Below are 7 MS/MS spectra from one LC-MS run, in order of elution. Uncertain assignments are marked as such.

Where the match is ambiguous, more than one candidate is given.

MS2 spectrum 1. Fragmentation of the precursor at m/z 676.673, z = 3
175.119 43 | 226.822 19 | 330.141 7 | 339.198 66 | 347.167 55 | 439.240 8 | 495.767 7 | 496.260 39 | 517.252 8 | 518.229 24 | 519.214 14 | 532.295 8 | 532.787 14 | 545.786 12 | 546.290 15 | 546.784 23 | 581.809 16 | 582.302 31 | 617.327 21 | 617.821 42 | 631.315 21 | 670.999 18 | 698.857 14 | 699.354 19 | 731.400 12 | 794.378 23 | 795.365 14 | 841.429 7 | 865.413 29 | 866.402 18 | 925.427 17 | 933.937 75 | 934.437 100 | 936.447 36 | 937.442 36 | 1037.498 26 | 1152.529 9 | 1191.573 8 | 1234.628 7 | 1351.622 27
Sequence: [+304.2071]-RTDAQN[+0.9840]TAAYIGNGDR 0.70; alternatively [+304.2071]-RTDAQ[+0.9840]NTAAYIGNGDR 0.25
Ions assigned (first sequence):
175.119 43 <y1> | 226.822 19 <unknown> | 330.141 7 <y3-NH3> | 339.198 66 <b3++> | 347.167 55 <y3> | 439.240 8 <unknown> | 495.767 7 <unknown> | 496.260 39 <b6++> | 517.252 8 <unknown> | 518.229 24 <y5> | 519.214 14 <unknown> | 532.295 8 <unknown> | 532.787 14 <unknown> | 545.786 12 <unknown> | 546.290 15 <unknown> | 546.784 23 <b7++> | 581.809 16 <unknown> | 582.302 31 <b8++> | 617.327 21 <unknown> | 617.821 42 <b9++> | 631.315 21 <y6> | 670.999 18 <p-NH3+++> | 698.857 14 <unknown> | 699.354 19 <b10++> | 731.400 12 <b4-NH3> | 794.378 23 <y7> | 795.365 14 <unknown> | 841.429 7 <b13++> | 865.413 29 <y8> | 866.402 18 <unknown> | 925.427 17 <unknown> | 933.937 75 <unknown> | 934.437 100 <unknown> | 936.447 36 <y9> | 937.442 36 <y9 13C> | 1037.498 26 <y10> | 1152.529 9 <y11> | 1191.573 8 <unknown> | 1234.628 7 <b9> | 1351.622 27 <y13>

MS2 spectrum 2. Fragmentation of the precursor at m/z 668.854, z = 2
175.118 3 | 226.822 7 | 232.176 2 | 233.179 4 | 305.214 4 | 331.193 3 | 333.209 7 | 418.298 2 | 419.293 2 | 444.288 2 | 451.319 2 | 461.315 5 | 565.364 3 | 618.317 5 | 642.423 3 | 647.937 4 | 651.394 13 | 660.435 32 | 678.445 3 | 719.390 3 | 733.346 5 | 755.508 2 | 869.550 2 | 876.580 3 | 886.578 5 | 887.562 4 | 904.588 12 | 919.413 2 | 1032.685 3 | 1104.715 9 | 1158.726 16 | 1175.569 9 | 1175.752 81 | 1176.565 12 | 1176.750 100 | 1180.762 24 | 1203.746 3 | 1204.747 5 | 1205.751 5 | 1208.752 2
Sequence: [+304.2071]-IADDQ[+0.9840]NSLR 0.50; alternatively [+304.2071]-IADDQN[+0.9840]SLR 0.20
Ions assigned (first sequence):
175.118 3 <y1> | 226.822 7 <unknown> | 232.176 2 <unknown> | 233.179 4 <unknown> | 305.214 4 <whole tag> | 331.193 3 <unknown> | 333.209 7 <unknown> | 418.298 2 <b1> | 419.293 2 <unknown> | 444.288 2 <unknown> | 451.319 2 <unknown> | 461.315 5 <unknown> | 565.364 3 <unknown> | 618.317 5 <y5> | 642.423 3 <unknown> | 647.937 4 <unknown> | 651.394 13 <unknown> | 660.435 32 <unknown> | 678.445 3 <unknown> | 719.390 3 <b4> | 733.346 5 <y6> | 755.508 2 <unknown> | 869.550 2 <unknown> | 876.580 3 <unknown> | 886.578 5 <unknown> | 887.562 4 <unknown> | 904.588 12 <unknown> | 919.413 2 <y8> | 1032.685 3 <unknown> | 1104.715 9 <unknown> | 1158.726 16 <unknown> | 1175.569 9 <unknown> | 1175.752 81 <unknown> | 1176.565 12 <unknown> | 1176.750 100 <unknown> | 1180.762 24 <unknown> | 1203.746 3 <unknown> | 1204.747 5 <unknown> | 1205.751 5 <unknown> | 1208.752 2 <unknown>

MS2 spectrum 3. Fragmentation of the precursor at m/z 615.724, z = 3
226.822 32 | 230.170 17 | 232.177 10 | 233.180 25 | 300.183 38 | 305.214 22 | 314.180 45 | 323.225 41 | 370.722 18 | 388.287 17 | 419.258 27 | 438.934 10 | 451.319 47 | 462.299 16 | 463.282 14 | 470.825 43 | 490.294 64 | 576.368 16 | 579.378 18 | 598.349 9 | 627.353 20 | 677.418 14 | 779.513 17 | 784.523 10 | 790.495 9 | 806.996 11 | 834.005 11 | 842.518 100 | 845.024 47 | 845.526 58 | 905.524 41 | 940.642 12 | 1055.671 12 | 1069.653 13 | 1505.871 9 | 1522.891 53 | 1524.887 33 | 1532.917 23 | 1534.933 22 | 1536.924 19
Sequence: [+304.2071]-GTITIN[+0.9840]GK[+304.2071]K[+304.2071] 0.99
Matched intensity: 22%
Ions assigned:
226.822 32 <unknown> | 230.170 17 <unknown> | 232.177 10 <unknown> | 233.180 25 <unknown> | 300.183 38 <unknown> | 305.214 22 <whole tag> | 314.180 45 <unknown> | 323.225 41 <unknown> | 370.722 18 <unknown> | 388.287 17 <unknown> | 419.258 27 <unknown> | 438.934 10 <unknown> | 451.319 47 <y1> | 462.299 16 <unknown> | 463.282 14 <b2> | 470.825 43 <y3++> | 490.294 64 <unknown> | 576.368 16 <b3> | 579.378 18 <unknown> | 598.349 9 <unknown> | 627.353 20 <unknown> | 677.418 14 <b4> | 779.513 17 <unknown> | 784.523 10 <unknown> | 790.495 9 <b5> | 806.996 11 <unknown> | 834.005 11 <unknown> | 842.518 100 <unknown> | 845.024 47 <unknown> | 845.526 58 <unknown> | 905.524 41 <b6> | 940.642 12 <y3> | 1055.671 12 <y4> | 1069.653 13 <unknown> | 1505.871 9 <unknown> | 1522.891 53 <unknown> | 1524.887 33 <unknown> | 1532.917 23 <unknown> | 1534.933 22 <unknown> | 1536.924 19 <unknown>

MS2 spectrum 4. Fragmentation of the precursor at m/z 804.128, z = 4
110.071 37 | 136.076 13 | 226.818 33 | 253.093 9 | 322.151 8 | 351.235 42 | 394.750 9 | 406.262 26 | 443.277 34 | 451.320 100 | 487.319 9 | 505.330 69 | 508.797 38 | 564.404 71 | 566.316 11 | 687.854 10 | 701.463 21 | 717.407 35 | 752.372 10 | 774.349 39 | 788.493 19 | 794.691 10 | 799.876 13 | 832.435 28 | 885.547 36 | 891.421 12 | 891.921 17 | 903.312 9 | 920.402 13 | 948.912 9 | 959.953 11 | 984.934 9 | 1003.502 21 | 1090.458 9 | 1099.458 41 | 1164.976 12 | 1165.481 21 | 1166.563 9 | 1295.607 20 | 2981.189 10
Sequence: [+304.2071]-TVPDN[+0.9840]GNYEHDYEGADDMPSHIK[+304.2071] 0.99
Matched intensity: 94%
Ions assigned:
110.071 37 <immonium H> | 136.076 13 <immonium Y> | 226.818 33 <unknown> | 253.093 9 <int. HD> | 322.151 8 <int. PSH> | 351.235 42 <y3++> | 394.750 9 <y4++> | 406.262 26 <b1> | 443.277 34 <y5++> | 451.320 100 <y1> | 487.319 9 <b2-H2O> | 505.330 69 <b2> | 508.797 38 <y6++> | 564.404 71 <y2> | 566.316 11 <y7++> | 687.854 10 <y10++> | 701.463 21 <y3> | 717.407 35 <b4> | 752.372 10 <y11++> | 774.349 39 <b11++> | 788.493 19 <y4> | 794.691 10 <y18+++> | 799.876 13 <p-NH3++++> | 832.435 28 <b5> | 885.547 36 <y5> | 891.421 12 <y13++> | 891.921 17 <y13++ 13C> | 903.312 9 <unknown> | 920.402 13 <b13++> | 948.912 9 <b14++> | 959.953 11 <y14++> | 984.934 9 <unknown> | 1003.502 21 <b7> | 1090.458 9 <b17-H2O++> | 1099.458 41 <b17++> | 1164.976 12 <b18++> | 1165.481 21 <b18++ 13C> | 1166.563 9 <b8> | 1295.607 20 <b9> | 2981.189 10 <unknown>

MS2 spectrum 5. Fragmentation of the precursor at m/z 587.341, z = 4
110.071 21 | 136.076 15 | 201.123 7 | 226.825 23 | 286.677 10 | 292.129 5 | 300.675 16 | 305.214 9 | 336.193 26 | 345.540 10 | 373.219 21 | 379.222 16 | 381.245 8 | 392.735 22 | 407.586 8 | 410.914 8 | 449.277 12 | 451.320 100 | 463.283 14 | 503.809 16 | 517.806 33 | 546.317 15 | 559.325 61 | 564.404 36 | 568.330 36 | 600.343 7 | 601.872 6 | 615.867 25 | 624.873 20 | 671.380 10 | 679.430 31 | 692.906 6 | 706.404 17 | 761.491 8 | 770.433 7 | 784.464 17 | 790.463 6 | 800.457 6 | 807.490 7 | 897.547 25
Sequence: [+304.2071]-TGHALLHTLYQQN[+0.9840]LK[+304.2071] 0.99
Matched intensity: 81%
Ions assigned:
110.071 21 <immonium H> | 136.076 15 <immonium Y> | 201.123 7 <unknown> | 226.825 23 <unknown> | 286.677 10 <unknown> | 292.129 5 <int. YQ> | 300.675 16 <b3++> | 305.214 9 <whole tag> | 336.193 26 <b4++> | 345.540 10 <b7+++> | 373.219 21 <unknown> | 379.222 16 <b8+++> | 381.245 8 <unknown> | 392.735 22 <b5++> | 407.586 8 <unknown> | 410.914 8 <unknown> | 449.277 12 <b6++> | 451.320 100 <y1> | 463.283 14 <b2> | 503.809 16 <unknown> | 517.806 33 <b7++> | 546.317 15 <unknown> | 559.325 61 <y11+++> | 564.404 36 <y2> | 568.330 36 <b8++> | 600.343 7 <b3> | 601.872 6 <unknown> | 615.867 25 <b9-H2O++> | 624.873 20 <b9++> | 671.380 10 <b4> | 679.430 31 <y3> | 692.906 6 <unknown> | 706.404 17 <b10++> | 761.491 8 <unknown> | 770.433 7 <b11++> | 784.464 17 <b5> | 790.463 6 <y4-NH3> | 800.457 6 <unknown> | 807.490 7 <y4> | 897.547 25 <b6>

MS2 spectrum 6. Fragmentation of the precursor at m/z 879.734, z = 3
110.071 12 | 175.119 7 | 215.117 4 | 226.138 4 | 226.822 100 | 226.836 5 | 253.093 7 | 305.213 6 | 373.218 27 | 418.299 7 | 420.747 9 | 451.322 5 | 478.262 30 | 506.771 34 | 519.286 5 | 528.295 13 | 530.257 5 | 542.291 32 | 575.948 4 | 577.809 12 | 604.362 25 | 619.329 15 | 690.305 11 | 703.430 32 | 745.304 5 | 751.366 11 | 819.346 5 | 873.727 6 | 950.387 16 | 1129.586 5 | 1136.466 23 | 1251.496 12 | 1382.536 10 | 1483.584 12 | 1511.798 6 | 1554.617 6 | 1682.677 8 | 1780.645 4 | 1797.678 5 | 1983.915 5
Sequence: [+304.2071]-IGEVHDGAATMDWMEQEQ[+0.9840]ER 0.50; alternatively [+304.2071]-IGEVHDGAATMDWMEQ[+0.9840]EQER 0.45
Ions assigned (first sequence):
110.071 12 <immonium H> | 175.119 7 <y1> | 215.117 4 <unknown> | 226.138 4 <unknown> | 226.822 100 <unknown> | 226.836 5 <unknown> | 253.093 7 <int. HD> | 305.213 6 <whole tag> | 373.218 27 <unknown> | 418.299 7 <b1> | 420.747 9 <b5++> | 451.322 5 <unknown> | 478.262 30 <b6++> | 506.771 34 <b7++> | 519.286 5 <unknown> | 528.295 13 <unknown> | 530.257 5 <unknown> | 542.291 32 <b8++> | 575.948 4 <unknown> | 577.809 12 <b9++> | 604.362 25 <b3> | 619.329 15 <b10-H2O++> | 690.305 11 <y5> | 703.430 32 <b4> | 745.304 5 <unknown> | 751.366 11 <b12++> | 819.346 5 <y6> | 873.727 6 <p-H2O+++> | 950.387 16 <y7> | 1129.586 5 <unknown> | 1136.466 23 <y8> | 1251.496 12 <y9> | 1382.536 10 <y10> | 1483.584 12 <y11> | 1511.798 6 <unknown> | 1554.617 6 <y12> | 1682.677 8 <y14> | 1780.645 4 <unknown> | 1797.678 5 <unknown> | 1983.915 5 <unknown>

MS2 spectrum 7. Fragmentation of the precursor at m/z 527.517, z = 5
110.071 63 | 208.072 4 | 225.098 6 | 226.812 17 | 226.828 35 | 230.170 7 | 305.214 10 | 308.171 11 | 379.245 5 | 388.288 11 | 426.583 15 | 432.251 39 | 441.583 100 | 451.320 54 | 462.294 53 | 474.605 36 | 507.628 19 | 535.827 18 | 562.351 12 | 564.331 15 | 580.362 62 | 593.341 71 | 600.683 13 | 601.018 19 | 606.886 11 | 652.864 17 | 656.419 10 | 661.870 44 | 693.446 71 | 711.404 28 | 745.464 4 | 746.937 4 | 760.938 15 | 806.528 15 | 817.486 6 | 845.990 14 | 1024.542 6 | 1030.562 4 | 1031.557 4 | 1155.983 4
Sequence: [+304.2071]-AK[+304.2071]DFN[+0.9840]HVVIGHILEK[+304.2071] 0.99
Matched intensity: 79%
Ions assigned:
110.071 63 <immonium H> | 208.072 4 <unknown> | 225.098 6 <unknown> | 226.812 17 <unknown> | 226.828 35 <unknown> | 230.170 7 <unknown> | 305.214 10 <whole tag> | 308.171 11 <int. IGH> | 379.245 5 <unknown> | 388.288 11 <unknown> | 426.583 15 <unknown> | 432.251 39 <unknown> | 441.583 100 <b6+++> | 451.320 54 <y1> | 462.294 53 <b3++> | 474.605 36 <b7+++> | 507.628 19 <b8+++> | 535.827 18 <b4++> | 562.351 12 <y2-H2O> | 564.331 15 <b10+++> | 580.362 62 <y2> | 593.341 71 <b5++> | 600.683 13 <unknown> | 601.018 19 <unknown> | 606.886 11 <y8++> | 652.864 17 <b6-H2O++> | 656.419 10 <y9++> | 661.870 44 <b6++> | 693.446 71 <y3> | 711.404 28 <b7++> | 745.464 4 <unknown> | 746.937 4 <unknown> | 760.938 15 <b8++> | 806.528 15 <y4> | 817.486 6 <b9++> | 845.990 14 <b10++> | 1024.542 6 <unknown> | 1030.562 4 <unknown> | 1031.557 4 <unknown> | 1155.983 4 <unknown>

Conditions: Protease used: trypsin. Instrument = Orbitrap Fusion Lumos.